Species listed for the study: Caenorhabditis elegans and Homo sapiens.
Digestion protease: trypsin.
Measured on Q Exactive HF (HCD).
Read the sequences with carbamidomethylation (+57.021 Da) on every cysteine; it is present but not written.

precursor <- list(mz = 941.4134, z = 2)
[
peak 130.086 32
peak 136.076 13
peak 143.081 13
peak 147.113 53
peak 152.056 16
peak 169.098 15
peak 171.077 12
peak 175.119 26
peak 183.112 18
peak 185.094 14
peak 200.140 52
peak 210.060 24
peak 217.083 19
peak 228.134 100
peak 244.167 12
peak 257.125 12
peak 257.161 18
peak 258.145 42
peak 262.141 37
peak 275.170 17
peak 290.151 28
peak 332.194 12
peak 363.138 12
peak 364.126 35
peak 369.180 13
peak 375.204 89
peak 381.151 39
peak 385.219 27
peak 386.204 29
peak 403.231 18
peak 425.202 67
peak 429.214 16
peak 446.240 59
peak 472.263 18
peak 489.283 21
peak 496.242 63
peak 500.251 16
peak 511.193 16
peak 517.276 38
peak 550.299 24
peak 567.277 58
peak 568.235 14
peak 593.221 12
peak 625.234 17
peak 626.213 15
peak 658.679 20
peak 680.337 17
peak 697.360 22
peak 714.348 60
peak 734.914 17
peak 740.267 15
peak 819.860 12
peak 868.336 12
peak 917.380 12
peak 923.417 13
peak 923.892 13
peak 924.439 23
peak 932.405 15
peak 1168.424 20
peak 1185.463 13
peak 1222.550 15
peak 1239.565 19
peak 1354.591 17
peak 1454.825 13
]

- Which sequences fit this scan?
    QDHFDNQNADFFQQK, probability 99%

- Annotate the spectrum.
  y1-NH3	130.086
y1	147.113
y2-H2O	257.161
y2-NH3	258.145
y2	275.170
b3-H2O	363.138
b3-NH3	364.126
b3	381.151
y3-H2O	385.219
y3-NH3	386.204
y3	403.231
b4-NH3	511.193
y4	550.299
b10++	593.221
b5-H2O	625.234
b5-NH3	626.213
y5-NH3	680.337
y5	697.360
b6-NH3	740.267
y13++	819.860
b7-NH3	868.336
parent-H2O++	932.405
b10-NH3	1168.424
b10	1185.463
y10-NH3	1222.550
y10	1239.565
y11	1354.591